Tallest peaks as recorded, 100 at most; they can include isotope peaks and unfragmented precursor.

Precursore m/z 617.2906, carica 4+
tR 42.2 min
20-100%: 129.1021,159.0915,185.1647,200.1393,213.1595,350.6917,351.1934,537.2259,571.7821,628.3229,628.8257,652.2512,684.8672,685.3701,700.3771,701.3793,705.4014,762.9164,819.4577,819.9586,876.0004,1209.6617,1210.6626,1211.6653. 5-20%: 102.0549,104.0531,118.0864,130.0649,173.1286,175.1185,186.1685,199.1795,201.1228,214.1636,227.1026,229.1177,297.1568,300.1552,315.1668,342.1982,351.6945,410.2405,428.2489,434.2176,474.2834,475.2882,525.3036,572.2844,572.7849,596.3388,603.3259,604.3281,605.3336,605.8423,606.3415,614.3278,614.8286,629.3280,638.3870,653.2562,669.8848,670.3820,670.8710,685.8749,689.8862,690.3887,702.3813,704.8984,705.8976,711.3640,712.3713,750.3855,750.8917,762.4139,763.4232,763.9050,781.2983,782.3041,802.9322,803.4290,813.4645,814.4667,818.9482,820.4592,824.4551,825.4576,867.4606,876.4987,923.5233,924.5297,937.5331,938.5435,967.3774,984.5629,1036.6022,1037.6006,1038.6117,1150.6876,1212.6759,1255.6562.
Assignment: TVDSFHRELGLIMWEDCGMAR [firm]
Chemical formula: C106H164N30O32S3
Calculated mass: 2465.1290 Da
Mass error: +1.7 ppm
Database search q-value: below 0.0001
Observed mass: 2465.133 Da
Order taken from the database: T1-V2, D3-G10, G18-A20
Annotation: y1 (175.1185), y4 (434.2176), y5 (537.2259), y6 (652.2512), y7 (781.2983), y8 (967.3774), b2 (201.1228), b10++ (571.7821), b11++ (628.3229), b12++ (684.8672), b13++ (750.3855), a2 (173.1286), int(ELG) (300.1552), E immonium (102.0549), M immonium (104.0531), W immonium (159.0915), b10++ isotope (572.2844), b10++ 2nd isotope (572.7849), b11++ isotope (628.8257), b11++ 2nd isotope (629.3280), y6 isotope (653.2562), b12++ isotope (685.3701), b12++ 2nd isotope (685.8749), b13++ isotope (750.8917), y7 isotope (782.3041)
Likely co-fragmented peptide: VLIDAKPEGLLPEWLR, charge 3, m/z 617.03; its peaks: b2 (213.1595), y3 (474.2834), y4 (603.3259), y5 (700.3771), y6 (813.4645), b9 (923.5233), b10 (1036.6022), y10 (1209.6617)

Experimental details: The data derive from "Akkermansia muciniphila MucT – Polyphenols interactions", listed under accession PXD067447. Species of origin: Akkermansia muciniphila ATCC BAA-835. Sample details: strain: MucT (ATCC BAA-835); material: cells; medium: basal medium; treatment: vehicle control; time: 12 h. Digested with trypsin. Peptides were fragmented with HCD and the spectra were recorded on Orbitrap Exploris 480.